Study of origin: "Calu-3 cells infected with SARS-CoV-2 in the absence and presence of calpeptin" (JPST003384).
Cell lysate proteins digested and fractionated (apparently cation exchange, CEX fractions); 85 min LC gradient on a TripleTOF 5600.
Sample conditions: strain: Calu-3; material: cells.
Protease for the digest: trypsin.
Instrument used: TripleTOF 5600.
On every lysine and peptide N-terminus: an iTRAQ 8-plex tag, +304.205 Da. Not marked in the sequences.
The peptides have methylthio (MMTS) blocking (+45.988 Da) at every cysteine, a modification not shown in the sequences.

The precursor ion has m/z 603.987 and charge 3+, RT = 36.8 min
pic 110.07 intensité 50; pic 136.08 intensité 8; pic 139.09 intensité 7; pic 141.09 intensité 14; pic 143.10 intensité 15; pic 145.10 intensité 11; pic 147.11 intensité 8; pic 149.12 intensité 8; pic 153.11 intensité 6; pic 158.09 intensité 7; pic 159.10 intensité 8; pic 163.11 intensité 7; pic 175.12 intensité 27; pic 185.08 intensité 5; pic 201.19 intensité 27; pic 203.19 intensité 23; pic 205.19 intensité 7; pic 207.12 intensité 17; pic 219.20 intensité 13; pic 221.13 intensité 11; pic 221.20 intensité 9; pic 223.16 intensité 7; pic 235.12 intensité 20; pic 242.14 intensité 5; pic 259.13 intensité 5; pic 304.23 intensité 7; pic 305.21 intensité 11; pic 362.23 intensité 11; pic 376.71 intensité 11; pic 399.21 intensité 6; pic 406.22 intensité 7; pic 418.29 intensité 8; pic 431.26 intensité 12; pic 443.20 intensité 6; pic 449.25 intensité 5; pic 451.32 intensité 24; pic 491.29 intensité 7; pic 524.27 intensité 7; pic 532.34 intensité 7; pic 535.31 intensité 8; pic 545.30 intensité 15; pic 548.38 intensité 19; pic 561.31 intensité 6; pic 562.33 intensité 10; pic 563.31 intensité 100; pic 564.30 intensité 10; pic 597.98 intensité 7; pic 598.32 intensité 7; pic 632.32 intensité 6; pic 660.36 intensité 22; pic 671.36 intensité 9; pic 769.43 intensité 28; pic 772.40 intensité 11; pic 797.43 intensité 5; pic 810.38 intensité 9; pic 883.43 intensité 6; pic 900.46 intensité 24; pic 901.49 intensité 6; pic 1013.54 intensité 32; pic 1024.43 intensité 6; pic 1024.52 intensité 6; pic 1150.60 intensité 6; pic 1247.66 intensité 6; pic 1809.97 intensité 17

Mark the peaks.
175.12	y1 +R
671.36	y5
772.40	y6 +T
900.46	y7 +Q
1013.54	y8 +L
1150.60	y9 +H
1247.66	y10 +P
362.23	b1 +G
563.31	b3 +SN
660.36	b4 +P
797.43	b5 +H
399.21	b5 2+
158.09	y1-NH3
883.43	y7-NH3
431.26	b2-H2O
545.30	b3-H2O
561.31	b8-H2O 2+
535.31	a3
597.98	precursor-H2O 3+
598.32	precursor-NH3 3+
110.07	Imm-H

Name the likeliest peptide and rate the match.
GSNPHLQTFTFTR (confidence 99%)

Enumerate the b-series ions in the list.
b1, b3, b4 and b5.